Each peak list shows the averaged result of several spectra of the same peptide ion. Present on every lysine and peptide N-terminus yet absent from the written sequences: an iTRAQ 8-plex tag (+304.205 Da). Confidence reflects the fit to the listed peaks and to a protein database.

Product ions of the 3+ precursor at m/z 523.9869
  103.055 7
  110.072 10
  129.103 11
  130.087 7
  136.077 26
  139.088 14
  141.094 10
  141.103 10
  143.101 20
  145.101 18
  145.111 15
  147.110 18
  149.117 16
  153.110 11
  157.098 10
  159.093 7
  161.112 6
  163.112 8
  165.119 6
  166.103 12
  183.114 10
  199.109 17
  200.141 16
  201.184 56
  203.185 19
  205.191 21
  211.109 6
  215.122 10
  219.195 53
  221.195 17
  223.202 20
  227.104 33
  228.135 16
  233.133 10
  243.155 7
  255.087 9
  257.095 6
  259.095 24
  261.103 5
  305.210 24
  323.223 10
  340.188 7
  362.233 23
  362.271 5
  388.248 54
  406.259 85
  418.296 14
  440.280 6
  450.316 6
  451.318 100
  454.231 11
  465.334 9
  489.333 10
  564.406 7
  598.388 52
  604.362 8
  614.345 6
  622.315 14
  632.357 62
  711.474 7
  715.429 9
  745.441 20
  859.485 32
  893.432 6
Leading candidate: TPELNLFK, probability 99%
Modifications: only the fixed ones
Chemical formula: C59[13C]14H120N16[15N]2O19
Explained intensity: 35%
Peaks accounted for:
tag ion: 305.210
int(PEL): 340.188
b1: 406.259
y1: 451.318
int(PELN): 454.231
y2: 598.388
a3: 604.362
b3-H2O: 614.345
b3: 632.357
y3: 711.474
b4: 745.441
b5: 859.485

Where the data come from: The sample analysed here came from Escherichia coli. Ions fragmented via HCD.